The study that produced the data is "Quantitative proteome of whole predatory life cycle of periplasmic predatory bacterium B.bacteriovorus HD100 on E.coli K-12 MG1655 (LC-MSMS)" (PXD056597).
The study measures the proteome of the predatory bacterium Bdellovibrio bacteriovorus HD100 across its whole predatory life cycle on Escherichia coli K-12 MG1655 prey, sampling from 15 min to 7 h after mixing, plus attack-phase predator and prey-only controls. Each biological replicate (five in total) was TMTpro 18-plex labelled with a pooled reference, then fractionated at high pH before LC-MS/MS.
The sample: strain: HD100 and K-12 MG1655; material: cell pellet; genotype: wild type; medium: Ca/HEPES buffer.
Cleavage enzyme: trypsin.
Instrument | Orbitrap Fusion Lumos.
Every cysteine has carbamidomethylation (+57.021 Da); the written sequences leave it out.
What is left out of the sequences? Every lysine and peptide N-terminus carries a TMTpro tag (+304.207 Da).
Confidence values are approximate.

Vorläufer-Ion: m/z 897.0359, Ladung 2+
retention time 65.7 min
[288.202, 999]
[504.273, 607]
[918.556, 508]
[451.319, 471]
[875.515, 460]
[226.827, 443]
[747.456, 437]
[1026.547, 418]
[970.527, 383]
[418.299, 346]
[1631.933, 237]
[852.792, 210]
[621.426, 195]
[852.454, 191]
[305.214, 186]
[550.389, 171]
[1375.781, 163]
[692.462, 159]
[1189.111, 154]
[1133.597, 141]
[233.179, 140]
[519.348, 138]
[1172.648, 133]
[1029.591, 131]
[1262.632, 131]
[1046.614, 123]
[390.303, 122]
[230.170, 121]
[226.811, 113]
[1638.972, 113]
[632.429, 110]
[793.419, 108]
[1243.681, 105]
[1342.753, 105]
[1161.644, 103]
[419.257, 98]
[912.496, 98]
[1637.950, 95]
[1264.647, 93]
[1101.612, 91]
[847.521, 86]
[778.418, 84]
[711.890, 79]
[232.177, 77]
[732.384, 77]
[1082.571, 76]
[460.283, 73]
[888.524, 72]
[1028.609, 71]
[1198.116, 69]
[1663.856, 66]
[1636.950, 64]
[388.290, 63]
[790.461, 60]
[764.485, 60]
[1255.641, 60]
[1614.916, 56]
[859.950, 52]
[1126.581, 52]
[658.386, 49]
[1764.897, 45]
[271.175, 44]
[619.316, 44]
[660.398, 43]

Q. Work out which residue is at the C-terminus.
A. K (lysine).

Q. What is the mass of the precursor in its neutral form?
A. Take the m/z, subtract 1.00728, multiply what remains by 2, and you get 1792.057 Da.

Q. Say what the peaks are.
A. y1+ +K = 451.319, y2+ +V = 550.389, y3+ +A = 621.426, y4+ +A = 692.462, y6+ +PE = 918.556, y7+ +Q = 1046.614, y8+ +D = 1161.644, y10+ +TL = 1375.781, b1+ +I = 418.299, b2+ +T = 519.348, b3+ +L = 632.429, b4+ +D = 747.456, b5+ +Q = 875.515, b7+ +PE = 1101.612, b8+ +A = 1172.648, b9+ +A = 1243.681, b10+ +V = 1342.753, y7-H2O+ = 1028.609, y7-NH3+ = 1029.591, a1+ = 390.303, a5+ = 847.521, precursor-NH3++ = 888.524, tag ion = 305.214

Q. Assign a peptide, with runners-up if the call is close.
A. ITLDQPEAAVK - very strong

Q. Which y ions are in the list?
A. y1, y2, y3, y4, y6, y7, y8 and y10.